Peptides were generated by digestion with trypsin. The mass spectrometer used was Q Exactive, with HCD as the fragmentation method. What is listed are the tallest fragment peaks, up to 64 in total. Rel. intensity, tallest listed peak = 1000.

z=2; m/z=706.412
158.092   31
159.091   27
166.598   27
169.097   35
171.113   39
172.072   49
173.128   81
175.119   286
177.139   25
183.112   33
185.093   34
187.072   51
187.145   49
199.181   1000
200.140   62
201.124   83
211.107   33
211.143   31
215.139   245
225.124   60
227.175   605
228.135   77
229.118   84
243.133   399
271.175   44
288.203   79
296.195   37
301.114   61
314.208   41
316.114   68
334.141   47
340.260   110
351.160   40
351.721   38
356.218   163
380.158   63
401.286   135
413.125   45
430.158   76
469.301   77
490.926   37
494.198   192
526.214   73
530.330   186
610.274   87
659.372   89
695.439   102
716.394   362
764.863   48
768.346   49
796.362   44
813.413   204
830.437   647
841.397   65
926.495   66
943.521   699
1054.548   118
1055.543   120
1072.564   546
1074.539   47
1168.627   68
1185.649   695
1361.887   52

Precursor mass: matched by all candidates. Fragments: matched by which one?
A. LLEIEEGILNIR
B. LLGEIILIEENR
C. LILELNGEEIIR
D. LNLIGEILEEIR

C = LILELNGEEIIR.

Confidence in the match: secure, 99%
Peak assignments: y1 at 175.119, y2 at 288.203, y3 at 401.286, y4 at 530.330, y5 at 659.372, y6 at 716.394, y7 at 830.437, y8 at 943.521, y9 at 1072.564, y10 at 1185.649, b2 at 227.175, b3 at 340.260, b4 at 469.301, y1-NH3 at 158.092, y2-NH3 at 271.175, y7-NH3 at 813.413, y8-NH3 at 926.495, y9-H2O at 1054.548, y9-NH3 at 1055.543, y10-NH3 at 1168.627, a2 at 199.181, internal NG at 172.072, internal GE at 187.072, internal LN-CO at 200.140, internal LE-CO at 215.139, internal LE-H2O at 225.124, internal LN at 228.135, internal LE at 243.133, internal NGE at 301.114, internal GEE at 316.114, internal ILE at 356.218, internal NGEE at 430.158